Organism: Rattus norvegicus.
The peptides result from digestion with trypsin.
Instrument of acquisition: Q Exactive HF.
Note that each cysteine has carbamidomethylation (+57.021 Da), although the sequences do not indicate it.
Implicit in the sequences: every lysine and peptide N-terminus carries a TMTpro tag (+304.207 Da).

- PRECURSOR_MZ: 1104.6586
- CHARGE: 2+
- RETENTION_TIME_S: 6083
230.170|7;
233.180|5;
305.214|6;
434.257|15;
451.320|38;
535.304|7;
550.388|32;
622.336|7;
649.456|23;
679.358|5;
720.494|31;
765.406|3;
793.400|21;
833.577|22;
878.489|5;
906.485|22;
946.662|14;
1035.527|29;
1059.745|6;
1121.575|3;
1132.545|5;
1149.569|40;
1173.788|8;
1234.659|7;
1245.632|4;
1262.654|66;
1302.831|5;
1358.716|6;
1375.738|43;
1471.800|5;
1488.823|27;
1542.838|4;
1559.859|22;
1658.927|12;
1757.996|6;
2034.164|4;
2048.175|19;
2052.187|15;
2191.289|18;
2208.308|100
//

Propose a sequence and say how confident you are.
ETSGNLENLLLAVVK
Chance of being right: 0.99

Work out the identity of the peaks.
y1 +K = 451.320, y2 +V = 550.388, y3 +V = 649.456, y4 +A = 720.494, y5 +L = 833.577, y6 +L = 946.662, y7 +L = 1059.745, y8 +N = 1173.788, y9 +E = 1302.831, b1 +E = 434.257, b2 +T = 535.304, b3 +S = 622.336, b4 +G = 679.358, b5 +N = 793.400, b6 +L = 906.485, b7 +E = 1035.527, b8 +N = 1149.569, b9 +L = 1262.654, b10 +L = 1375.738, b11 +L = 1488.823, b12 +A = 1559.859, b13 +V = 1658.927, b14 +V = 1757.996, b8-NH3 = 1132.545, b9-NH3 = 1245.632, b10-NH3 = 1358.716, b11-NH3 = 1471.800, b12-NH3 = 1542.838, a5 = 765.406, a6 = 878.489, a8 = 1121.575, a9 = 1234.659, precursor = 2208.308, cleaved tag = 305.214

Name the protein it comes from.
Annexin A5 (Anxa5, P14668), residues 226 to 240.